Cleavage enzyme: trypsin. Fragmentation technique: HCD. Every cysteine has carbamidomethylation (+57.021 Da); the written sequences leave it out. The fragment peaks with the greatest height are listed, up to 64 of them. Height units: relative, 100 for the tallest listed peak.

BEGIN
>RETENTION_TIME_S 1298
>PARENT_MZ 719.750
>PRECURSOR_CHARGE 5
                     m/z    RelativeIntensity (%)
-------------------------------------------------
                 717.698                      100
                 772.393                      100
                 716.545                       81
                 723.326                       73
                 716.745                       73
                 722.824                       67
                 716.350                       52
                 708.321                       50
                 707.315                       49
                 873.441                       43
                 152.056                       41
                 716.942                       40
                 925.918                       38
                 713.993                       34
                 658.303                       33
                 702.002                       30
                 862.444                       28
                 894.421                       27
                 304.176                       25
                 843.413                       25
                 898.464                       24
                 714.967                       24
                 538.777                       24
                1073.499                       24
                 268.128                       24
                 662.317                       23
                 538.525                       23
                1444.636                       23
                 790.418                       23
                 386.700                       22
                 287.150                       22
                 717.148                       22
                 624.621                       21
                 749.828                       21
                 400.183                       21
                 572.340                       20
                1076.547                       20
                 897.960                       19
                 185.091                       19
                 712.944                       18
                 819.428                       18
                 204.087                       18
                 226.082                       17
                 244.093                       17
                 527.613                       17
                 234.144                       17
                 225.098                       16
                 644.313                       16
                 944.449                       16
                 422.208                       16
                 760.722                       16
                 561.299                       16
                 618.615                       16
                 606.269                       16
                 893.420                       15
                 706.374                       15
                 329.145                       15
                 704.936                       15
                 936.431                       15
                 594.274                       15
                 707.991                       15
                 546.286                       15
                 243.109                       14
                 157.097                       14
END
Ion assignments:
ion	m/z
y5	572.340
y13++	706.374
y15++	790.418
y16+++	546.286
y17++	862.444
y18++	897.960
y22+++	717.698
y23+++	760.722
b2	304.176
b5	644.313
b7	843.413
b7++	422.208
b8	944.449
b9	1073.499
b10++	594.274
b11++	658.303
b12	1444.636
b12++	722.824
b17++	936.431
b2-NH3	287.150
parent-NH3^5	716.350
parent-NH3^5 13C	716.545
parent-NH3^5 13C2	716.745
parent-NH3^5 13C3	716.942
b12++ 13C	723.326
y18++ 13C	898.464
Proposed sequence: FRPENQATENQEPSTAASGPASAATM[Oxidation]KPHPTVQK
Confidence: 90%
PTMs: oxidation on M26; Calculated mass: 3593.7169 Da; Intensity explained: 48%; Backbone bonds with an ion: 14 of 33; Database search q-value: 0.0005; Precursor neutral mass: 3593.714 Da